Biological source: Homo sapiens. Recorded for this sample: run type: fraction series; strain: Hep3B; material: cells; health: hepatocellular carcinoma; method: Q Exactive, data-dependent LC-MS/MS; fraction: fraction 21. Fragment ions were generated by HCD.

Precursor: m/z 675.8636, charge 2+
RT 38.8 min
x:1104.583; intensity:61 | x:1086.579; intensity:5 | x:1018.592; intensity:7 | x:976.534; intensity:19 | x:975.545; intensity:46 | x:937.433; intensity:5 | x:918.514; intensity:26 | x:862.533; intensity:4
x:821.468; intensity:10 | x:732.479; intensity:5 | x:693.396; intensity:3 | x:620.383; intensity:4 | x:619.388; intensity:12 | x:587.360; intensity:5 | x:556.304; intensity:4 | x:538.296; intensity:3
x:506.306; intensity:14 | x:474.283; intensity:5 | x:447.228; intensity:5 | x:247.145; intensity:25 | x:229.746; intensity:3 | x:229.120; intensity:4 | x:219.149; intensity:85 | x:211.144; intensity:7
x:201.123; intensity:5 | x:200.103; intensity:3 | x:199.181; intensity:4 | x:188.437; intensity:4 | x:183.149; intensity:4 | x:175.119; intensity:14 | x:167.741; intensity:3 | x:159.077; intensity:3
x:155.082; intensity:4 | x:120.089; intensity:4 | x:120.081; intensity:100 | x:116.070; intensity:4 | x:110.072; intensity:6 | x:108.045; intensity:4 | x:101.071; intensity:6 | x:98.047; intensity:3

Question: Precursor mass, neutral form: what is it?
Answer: It comes to 1349.713 Da, via (m/z − 1.00728) × 2.

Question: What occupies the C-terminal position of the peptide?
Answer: R, that is, arginine.

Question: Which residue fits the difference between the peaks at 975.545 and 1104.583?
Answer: The peaks are 129.038 apart, matching glutamate (E) with residue mass 129.043.

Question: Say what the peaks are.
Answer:
120.081: imm. F
155.082: int(GP)
175.119: y1
201.123: int(SL)
219.149: a2
229.120: int(VE)
247.145: b2
474.283: y3
587.360: y4
821.468: y6
918.514: y7
975.545: y8
1086.579: y9-H2O
1104.583: y9

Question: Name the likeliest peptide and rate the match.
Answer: FVEGPFSLWLR
Confidence in the match: confident, 99%
Alternatives: none

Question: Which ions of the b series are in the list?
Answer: b2.

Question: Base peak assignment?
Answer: The identity of the m/z 120.081 peak is imm. F: the immonium ion of phenylalanine.

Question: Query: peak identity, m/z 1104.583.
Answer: The peak at m/z 1104.583 is assigned to y9, which represents the last 9 residues (EGPFSLWLR), charge 1+.

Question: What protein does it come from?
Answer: Evolutionarily conserved signaling intermediate in Toll pathway, mitochondrial (ECSIT, Q9BQ95), residues 286 to 296.